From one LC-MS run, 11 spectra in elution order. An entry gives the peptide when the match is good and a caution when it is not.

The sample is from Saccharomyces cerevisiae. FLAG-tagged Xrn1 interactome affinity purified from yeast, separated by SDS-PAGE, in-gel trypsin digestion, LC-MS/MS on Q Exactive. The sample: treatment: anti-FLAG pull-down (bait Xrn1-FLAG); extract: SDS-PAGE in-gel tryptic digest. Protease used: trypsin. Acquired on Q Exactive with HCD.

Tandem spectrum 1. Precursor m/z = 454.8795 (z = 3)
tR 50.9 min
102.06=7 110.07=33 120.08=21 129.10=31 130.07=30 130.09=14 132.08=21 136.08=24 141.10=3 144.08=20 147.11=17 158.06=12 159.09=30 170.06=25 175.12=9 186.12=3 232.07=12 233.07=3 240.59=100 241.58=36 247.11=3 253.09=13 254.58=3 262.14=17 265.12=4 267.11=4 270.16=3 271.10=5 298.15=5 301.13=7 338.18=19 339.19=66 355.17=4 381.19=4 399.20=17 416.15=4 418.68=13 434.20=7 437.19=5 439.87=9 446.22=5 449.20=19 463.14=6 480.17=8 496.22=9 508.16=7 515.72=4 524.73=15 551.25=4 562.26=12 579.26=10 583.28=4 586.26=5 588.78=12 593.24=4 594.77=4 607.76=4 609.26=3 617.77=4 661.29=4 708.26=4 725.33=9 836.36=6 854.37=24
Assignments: 147.11 [y1] | 262.14 [y2] | 399.20 [y3] | 562.26 [y4] | 725.33 [y5] | 854.37 [y6] | 524.73 [y7++] | 588.78 [y8++] | 551.25 [b7++] | 129.10 [y1-H2O] | 130.09 [y1-NH3] | 381.19 [y3-H2O] | 836.36 [y6-H2O] | 418.68 [y6-H2O++] | 515.72 [y7-H2O++] | 298.15 [b2-NH3] | 449.20 [precursor-NH3+++] | 416.15 [int. YHD] | 593.24 [int. EYYH] | 102.06 [immonium E] | 110.07 [immonium H] | 136.08 [immonium Y] | 159.09 [immonium W]
Leading candidate: WKH[Carbamidomethyl]EYYHDK (0.45); alternatively WK[Carbamidomethyl]HEYYHDK (0.30); alternatively other (0.25)

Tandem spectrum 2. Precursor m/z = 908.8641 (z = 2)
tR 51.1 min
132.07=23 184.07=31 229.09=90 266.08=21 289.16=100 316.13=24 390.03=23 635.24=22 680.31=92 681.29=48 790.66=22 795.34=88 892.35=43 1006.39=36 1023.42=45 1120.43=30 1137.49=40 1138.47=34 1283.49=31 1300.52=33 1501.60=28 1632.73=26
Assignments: 289.16 [y3] | 681.29 [y7] | 795.34 [y8] | 1023.42 [y10] | 1137.49 [y11] | 1300.52 [y12] | 1501.60 [y14] | 229.09 [b2] | 316.13 [b3] | 892.35 [y9-NH3] | 1006.39 [y10-NH3] | 1120.43 [y11-NH3] | 1283.49 [y12-NH3]
Leading candidate: NNSSNYNNNNGGYN[Deamidated]GGR (0.70); alternatively NNSSNYNNNN[Deamidated]GGYNGGR (0.25)

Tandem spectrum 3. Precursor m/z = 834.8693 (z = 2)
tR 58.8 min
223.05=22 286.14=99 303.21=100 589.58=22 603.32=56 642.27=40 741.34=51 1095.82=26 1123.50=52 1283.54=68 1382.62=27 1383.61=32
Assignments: 303.21 [y2] | 603.32 [y6] | 1123.50 [y10] | 1283.54 [y11] | 642.27 [y11++] | 741.34 [y13++] | 286.14 [b3]
Leading candidate: ADVVC[Carbamidomethyl]C[Carbamidomethyl]TC[Carbamidomethyl]VGAGDKR selected as M+1 (0.90)

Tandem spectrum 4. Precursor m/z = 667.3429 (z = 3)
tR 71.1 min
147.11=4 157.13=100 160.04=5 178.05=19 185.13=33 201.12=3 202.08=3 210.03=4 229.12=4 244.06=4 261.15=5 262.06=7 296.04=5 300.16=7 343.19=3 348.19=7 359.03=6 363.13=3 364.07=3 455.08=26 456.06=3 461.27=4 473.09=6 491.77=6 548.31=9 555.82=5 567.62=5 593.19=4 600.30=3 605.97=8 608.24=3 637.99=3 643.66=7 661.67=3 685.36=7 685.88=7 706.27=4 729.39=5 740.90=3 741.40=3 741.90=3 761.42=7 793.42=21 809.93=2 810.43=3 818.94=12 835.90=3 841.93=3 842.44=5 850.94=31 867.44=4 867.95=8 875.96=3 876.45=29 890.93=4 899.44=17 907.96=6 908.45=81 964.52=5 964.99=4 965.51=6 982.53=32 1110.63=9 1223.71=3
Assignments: 147.11 [y1] | 261.15 [y2] | 348.19 [y3] | 461.27 [y4] | 548.31 [y5] | 685.36 [y6] | 343.19 [y6++] | 982.53 [y9] | 491.77 [y9++] | 1110.63 [y10] | 555.82 [y10++] | 1223.71 [y11] | 685.88 [y12++] | 793.42 [y14++] | 850.94 [y15++] | 567.62 [y15+++] | 908.45 [y16++] | 605.97 [y16+++] | 964.99 [y17++] | 643.66 [y17+++] | 185.13 [b2] | 300.16 [b3] | 964.52 [y9-H2O] | 965.51 [y9-NH3] | 740.90 [y13-H2O++] | 741.40 [y13-NH3++] | 761.42 [y14-CH4SO++] | 818.94 [y15-CH4SO++] | 841.93 [y15-H2O++] | 876.45 [y16-CH4SO++] | 899.44 [y16-H2O++] | 157.13 [a2] | 661.67 [precursor-NH3+++] | 201.12 [int. SL] | 202.08 [int. SN] | 229.12 [int. LD] | 363.13 [int. SQM[Oxidation]] | 741.90 [y13-NH3++ 13C] | 842.44 [y15-H2O++ 13C]
Leading candidate: ALDN[Deamidated]SQM[Oxidation]IKPSLHSLSNK (0.98)

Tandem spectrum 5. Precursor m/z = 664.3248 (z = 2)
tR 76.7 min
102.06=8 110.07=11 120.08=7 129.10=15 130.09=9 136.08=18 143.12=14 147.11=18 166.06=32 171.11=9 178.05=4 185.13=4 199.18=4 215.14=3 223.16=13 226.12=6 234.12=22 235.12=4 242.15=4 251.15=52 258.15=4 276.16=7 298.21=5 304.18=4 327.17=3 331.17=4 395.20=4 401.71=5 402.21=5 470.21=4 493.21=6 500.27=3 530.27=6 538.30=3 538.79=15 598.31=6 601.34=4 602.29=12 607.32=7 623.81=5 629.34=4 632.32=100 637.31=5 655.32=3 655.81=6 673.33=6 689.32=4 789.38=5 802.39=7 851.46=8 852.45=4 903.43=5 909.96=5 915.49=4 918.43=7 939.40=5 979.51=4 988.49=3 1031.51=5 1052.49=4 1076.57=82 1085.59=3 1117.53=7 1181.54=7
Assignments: 147.11 [y1] | 276.16 [y2] | 304.18 [b2] | 530.27 [b4] | 629.34 [b5] | 939.40 [b7] | 470.21 [b7++] | 1052.49 [b8] | 1181.54 [b9] | 129.10 [y1-H2O] | 130.09 [y1-NH3] | 258.15 [y2-H2O] | 988.49 [b8-CH4SO] | 601.34 [a5] | 632.32 [precursor-CH4SO++] | 655.32 [precursor-H2O++] | 655.81 [precursor-NH3++] | 102.06 [immonium E] | 120.08 [immonium F]
Leading candidate: RFPEVM[Oxidation]M[Dioxidation]LEK (0.40); alternatively other (0.60)

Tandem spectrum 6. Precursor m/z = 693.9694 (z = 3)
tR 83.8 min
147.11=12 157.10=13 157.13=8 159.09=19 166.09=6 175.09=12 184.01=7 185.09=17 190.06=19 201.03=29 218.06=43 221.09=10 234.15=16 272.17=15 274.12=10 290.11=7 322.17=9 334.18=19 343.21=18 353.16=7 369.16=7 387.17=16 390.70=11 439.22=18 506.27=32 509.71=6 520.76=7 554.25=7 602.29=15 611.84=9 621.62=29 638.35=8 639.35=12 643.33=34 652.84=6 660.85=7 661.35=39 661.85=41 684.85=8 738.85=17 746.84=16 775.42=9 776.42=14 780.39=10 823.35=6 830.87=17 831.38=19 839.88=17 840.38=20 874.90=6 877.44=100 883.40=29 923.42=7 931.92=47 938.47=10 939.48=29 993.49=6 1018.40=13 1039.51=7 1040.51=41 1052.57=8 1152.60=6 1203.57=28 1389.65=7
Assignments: 272.17 [y2] | 343.21 [y3] | 506.27 [y4] | 643.33 [y5] | 322.17 [y5++] | 780.39 [y6] | 390.70 [y6++] | 877.44 [y7] | 439.22 [y7++] | 1040.51 [y8] | 520.76 [y8++] | 1203.57 [y9] | 602.29 [y9++] | 1389.65 [y10] | 738.85 [y11++] | 839.88 [y12++] | 883.40 [y13++] | 931.92 [y14++] | 621.62 [y14+++] | 218.06 [b2] | 830.87 [y12-H2O++] | 190.06 [a2] | 157.10 [int. PS-CO] | 185.09 [int. PS] | 274.12 [int. SW] | 290.11 [int. SW[Oxidation]] | 369.16 [int. PSW[Oxidation]-H2O] | 387.17 [int. PSW[Oxidation]] | 823.35 [int. PSW[Oxidation]SWY] | 159.09 [immonium W] | 831.38 [y12-H2O++ 13C] | 840.38 [y12++ 13C]
Leading candidate: GC[Carbamidomethyl]PSW[Oxidation]SWYYPHHYAPR (0.65); alternatively GC[Carbamidomethyl]PSWSW[Oxidation]YYPHHYAPR (0.10); alternatively other (0.25)

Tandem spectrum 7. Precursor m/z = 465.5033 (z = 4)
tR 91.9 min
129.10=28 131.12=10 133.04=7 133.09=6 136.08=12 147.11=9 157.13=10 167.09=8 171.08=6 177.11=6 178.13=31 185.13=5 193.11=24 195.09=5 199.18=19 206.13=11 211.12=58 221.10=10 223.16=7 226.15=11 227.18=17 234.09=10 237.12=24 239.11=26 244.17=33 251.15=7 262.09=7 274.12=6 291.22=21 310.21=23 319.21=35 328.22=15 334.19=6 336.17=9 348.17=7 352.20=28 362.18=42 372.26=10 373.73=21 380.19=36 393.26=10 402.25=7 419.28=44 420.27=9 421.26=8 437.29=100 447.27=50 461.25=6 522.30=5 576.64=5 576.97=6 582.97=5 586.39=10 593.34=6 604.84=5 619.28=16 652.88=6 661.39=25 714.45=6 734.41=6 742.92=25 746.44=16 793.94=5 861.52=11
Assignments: 147.11 [y1] | 244.17 [y2] | 372.26 [y3] | 586.39 [y5] | 714.45 [y6] | 861.52 [y7] | 604.84 [y10++] | 661.39 [y11++] | 742.92 [y12++] | 274.12 [b2] | 129.10 [y1-H2O] | 226.15 [y2-H2O] | 652.88 [y11-NH3++] | 133.04 [immonium C(cam)] | 136.08 [immonium Y]
Leading candidate: IC[Carbamidomethyl]TYID[Dehydrated]HLFQTIKPK (0.85); alternatively other (0.15)

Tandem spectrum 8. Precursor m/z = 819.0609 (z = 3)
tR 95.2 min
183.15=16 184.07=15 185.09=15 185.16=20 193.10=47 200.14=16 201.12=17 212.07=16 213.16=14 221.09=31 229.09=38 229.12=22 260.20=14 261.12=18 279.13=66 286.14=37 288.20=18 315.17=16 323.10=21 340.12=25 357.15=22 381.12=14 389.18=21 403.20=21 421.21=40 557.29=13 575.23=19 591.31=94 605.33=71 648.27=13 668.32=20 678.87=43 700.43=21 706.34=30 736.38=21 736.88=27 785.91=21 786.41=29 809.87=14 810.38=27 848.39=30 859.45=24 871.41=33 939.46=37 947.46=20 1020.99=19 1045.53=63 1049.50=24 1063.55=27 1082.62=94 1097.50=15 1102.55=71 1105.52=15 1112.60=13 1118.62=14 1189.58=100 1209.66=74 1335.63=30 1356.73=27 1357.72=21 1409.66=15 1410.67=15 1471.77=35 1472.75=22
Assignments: 260.20 [y2] | 700.43 [y7] | 1112.60 [y11] | 1209.66 [y12] | 605.33 [y12++] | 1356.73 [y13] | 678.87 [y13++] | 1471.77 [y14] | 736.38 [y14++] | 785.91 [y15++] | 859.45 [y16++] | 939.46 [y17++] | 1020.99 [y18++] | 1049.50 [y19++] | 229.09 [b2] | 357.15 [b3] | 212.07 [b2-NH3] | 340.12 [b3-NH3] | 381.12 [int. GYC[Carbamidomethyl]] | 736.88 [y14++ 13C] | 786.41 [y15++ 13C]
Leading candidate: NNQGYC[Carbamidomethyl]FVDFPSSTHAANALLK selected as M+1 (0.99)

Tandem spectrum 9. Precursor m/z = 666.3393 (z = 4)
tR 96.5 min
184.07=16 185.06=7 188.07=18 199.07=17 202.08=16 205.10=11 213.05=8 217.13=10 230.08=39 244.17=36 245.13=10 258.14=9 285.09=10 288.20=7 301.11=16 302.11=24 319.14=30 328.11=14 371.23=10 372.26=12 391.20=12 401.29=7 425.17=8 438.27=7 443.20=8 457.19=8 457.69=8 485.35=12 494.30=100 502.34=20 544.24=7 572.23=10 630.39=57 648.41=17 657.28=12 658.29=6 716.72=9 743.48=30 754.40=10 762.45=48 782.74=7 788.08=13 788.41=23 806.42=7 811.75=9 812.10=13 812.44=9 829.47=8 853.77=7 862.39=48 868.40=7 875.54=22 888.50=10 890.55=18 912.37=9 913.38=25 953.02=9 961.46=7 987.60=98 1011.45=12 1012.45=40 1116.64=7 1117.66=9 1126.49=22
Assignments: 244.17 [y2] | 372.26 [y3] | 485.35 [y4] | 648.41 [y5] | 762.45 [y6] | 875.54 [y7] | 438.27 [y7++] | 1117.66 [y9] | 888.50 [y15++] | 953.02 [y16++] | 754.40 [y19+++] | 788.08 [y20+++] | 811.75 [y21+++] | 230.08 [b2] | 301.11 [b3] | 213.05 [b2-NH3] | 202.08 [a2] | 391.20 [int. LNY] | 788.41 [y20+++ 13C]
Leading candidate: NDATNNQELDKNSTELLNYLKPK (0.99)

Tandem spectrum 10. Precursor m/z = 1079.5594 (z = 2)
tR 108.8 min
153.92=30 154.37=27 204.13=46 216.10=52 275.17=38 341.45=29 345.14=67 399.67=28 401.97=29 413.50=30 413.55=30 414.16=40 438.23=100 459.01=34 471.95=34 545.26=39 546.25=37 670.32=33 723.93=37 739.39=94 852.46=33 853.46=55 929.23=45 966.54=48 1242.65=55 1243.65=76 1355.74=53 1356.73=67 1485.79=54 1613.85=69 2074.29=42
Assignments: 204.13 [y2] | 275.17 [y3] | 438.23 [y4] | 739.39 [y7] | 852.46 [y8] | 1242.65 [y11] | 1355.74 [y12] | 216.10 [b2] | 345.14 [b3] | 545.26 [b5] | 414.16 [b4-H2O] | 853.46 [y8 13C] | 1243.65 [y11 13C]
Leading candidate: TNESLQELNYILGMLYAGK selected as M+1 (0.55); alternatively TNESLQELN[Deamidated]YILGMLYAGK (0.30); alternatively other (0.15)

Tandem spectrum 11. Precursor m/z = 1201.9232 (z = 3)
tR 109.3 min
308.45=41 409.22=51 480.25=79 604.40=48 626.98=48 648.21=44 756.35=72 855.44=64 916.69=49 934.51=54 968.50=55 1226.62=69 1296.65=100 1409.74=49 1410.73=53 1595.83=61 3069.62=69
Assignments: 409.22 [y3] | 480.25 [y4] | 756.35 [y6] | 855.44 [y7] | 968.50 [y8] | 1296.65 [y11] | 1409.74 [y12] | 1410.73 [y12 13C]
Leading candidate: TAAEVSM[Oxidation]GTEITQTDLDNINALAEQIVEFAAYR selected as M+3 (0.55); alternatively other (0.45)